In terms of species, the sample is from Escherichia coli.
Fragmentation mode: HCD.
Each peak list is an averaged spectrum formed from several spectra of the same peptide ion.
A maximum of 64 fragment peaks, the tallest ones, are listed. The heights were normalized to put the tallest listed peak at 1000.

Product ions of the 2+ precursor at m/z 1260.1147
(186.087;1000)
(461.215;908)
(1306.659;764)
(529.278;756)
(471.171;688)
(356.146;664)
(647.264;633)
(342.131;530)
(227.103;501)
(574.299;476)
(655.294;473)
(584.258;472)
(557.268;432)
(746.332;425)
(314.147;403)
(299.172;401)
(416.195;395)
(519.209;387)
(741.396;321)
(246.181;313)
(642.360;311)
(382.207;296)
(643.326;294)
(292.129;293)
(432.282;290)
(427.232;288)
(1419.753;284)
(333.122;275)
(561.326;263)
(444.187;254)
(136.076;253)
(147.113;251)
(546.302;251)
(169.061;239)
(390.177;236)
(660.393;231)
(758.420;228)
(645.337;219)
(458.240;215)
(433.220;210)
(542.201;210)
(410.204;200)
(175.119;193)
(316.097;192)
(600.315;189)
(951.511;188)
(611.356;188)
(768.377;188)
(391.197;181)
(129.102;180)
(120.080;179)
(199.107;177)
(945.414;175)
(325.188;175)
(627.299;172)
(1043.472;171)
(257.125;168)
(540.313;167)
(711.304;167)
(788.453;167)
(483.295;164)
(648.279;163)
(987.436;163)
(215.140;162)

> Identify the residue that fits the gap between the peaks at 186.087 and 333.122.
Measured gap 147.035 versus residue mass 147.035: a match to methionine (M) with oxidation.

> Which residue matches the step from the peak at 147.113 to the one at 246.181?
The residue matching the gap of 99.068 is valine (V), residue mass 99.068.

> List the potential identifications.
GQM(+15.99)PEDEIALLPEEYQVESVVK
Confidence: 99%
Competing matches: n/a

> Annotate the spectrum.
129.102 y1-H2O, 136.076 imm. Y, 147.113 y1, 169.061 b2-NH3, 186.087 b2, 246.181 y2, 316.097 b3-NH3, 333.122 b3, 342.131 internal PED, 356.146 internal PEE, 391.197 internal YQV, 432.282 y4, 471.171 internal PEDE, 519.209 internal PEEY, 561.326 y5, 584.258 internal PEDEI, 647.264 internal PEEYQ, 655.294 internal PEDEIA, 660.393 y6, 746.332 internal PEEYQV, 788.453 y7, 951.511 y8, 1306.659 y11

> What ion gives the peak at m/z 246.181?
The ion at m/z 246.181 is y2, corresponding to the last 2 residues (VK), charge 1+.

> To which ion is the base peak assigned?
The ion at m/z 186.087 is b2, corresponding to the first 2 residues (GQ), charge 1+.

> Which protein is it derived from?
Ribosomal RNA small subunit methyltransferase G (rsmG, P0A6U5), residues 166 to 187.

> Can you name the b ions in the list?
b2 and b3.